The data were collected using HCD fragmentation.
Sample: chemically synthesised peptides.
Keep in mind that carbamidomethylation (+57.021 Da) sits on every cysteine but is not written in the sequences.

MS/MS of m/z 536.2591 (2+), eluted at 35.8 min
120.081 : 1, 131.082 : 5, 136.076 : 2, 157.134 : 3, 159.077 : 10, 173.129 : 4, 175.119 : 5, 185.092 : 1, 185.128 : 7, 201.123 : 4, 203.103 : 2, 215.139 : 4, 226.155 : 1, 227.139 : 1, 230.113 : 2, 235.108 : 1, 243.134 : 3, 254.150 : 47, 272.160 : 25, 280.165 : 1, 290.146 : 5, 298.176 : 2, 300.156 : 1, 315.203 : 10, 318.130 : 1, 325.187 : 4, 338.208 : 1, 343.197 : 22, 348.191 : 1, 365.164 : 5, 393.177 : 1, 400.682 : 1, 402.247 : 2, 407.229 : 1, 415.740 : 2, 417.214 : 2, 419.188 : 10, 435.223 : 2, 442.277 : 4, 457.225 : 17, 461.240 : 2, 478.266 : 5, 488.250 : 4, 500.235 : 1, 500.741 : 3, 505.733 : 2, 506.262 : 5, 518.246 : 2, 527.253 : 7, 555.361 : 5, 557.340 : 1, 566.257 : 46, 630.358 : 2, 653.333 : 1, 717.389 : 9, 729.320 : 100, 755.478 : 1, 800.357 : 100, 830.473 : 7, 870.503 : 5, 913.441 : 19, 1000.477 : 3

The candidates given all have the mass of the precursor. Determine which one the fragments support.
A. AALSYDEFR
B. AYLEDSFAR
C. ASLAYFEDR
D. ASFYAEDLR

Result: C, ASLAYFEDR. b and y ions matched in the spectrum: 8 for A, 5 for B, 17 for C and 6 for D.

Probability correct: 0.99
Annotation:
  175.119 y1
  290.146 y2
  419.188 y3
  566.257 y4
  729.320 y5
  365.164 y5^2+
  800.357 y6
  400.682 y6^2+
  913.441 y7
  457.225 y7^2+
  1000.477 y8
  500.741 y8^2+
  159.077 b2
  272.160 b3
  343.197 b4
  506.262 b5
  653.333 b6
  254.150 b3-H2O
  325.187 b4-H2O
  488.250 b5-H2O
  131.082 a2
  315.203 a4
  478.266 a5
  527.253 p-H2O^2+
  157.134 internal LA-CO
  173.129 internal SL-CO
  185.128 internal LA
  201.123 internal SL
  235.108 internal AY
  348.191 internal LAY
  435.223 internal SLAY
  120.081 immonium F
  136.076 immonium Y